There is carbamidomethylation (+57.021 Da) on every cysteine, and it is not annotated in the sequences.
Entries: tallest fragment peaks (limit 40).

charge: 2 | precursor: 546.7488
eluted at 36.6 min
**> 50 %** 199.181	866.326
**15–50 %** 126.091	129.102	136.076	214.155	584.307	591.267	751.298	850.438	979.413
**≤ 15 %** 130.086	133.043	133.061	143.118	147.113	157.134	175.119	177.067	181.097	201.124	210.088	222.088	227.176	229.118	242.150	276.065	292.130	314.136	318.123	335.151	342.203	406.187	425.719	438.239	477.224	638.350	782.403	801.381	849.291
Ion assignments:
133.04  imm(C(cam))
175.12  y(1)
199.18  a(2)
201.12  internal LD-CO
227.18  b(2)
229.12  internal LD
276.07  internal DC
318.12  y(2)-NH3
335.15  y(2)
342.20  b(3)
406.19  y(3)
477.22  y(4)
591.27  y(5)
751.30  y(6)
849.29  y(7)-NH3
866.33  y(7)
979.41  y(8)
Best candidate: ILDCNAACR
Reliability: 99%
Modifications: only the fixed ones; Elemental formula: C42H73N15O15S2; Share of listed intensity explained: 54%; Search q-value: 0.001; Peptide ends: one end was not made by the enzyme; Order not shown by the fragments: none

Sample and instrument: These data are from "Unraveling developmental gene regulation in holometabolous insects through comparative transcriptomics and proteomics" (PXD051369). The sample analysed here came from Bombyx mori. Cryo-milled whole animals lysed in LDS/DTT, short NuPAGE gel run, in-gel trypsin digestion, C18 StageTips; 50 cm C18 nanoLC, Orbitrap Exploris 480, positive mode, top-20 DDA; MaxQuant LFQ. Experimental condition: material: whole animal; time: egg, freshly laid (white); stage: egg. The proteins had been digested by trypsin. MS instrument: Orbitrap Exploris 480 | fragmentation: HCD.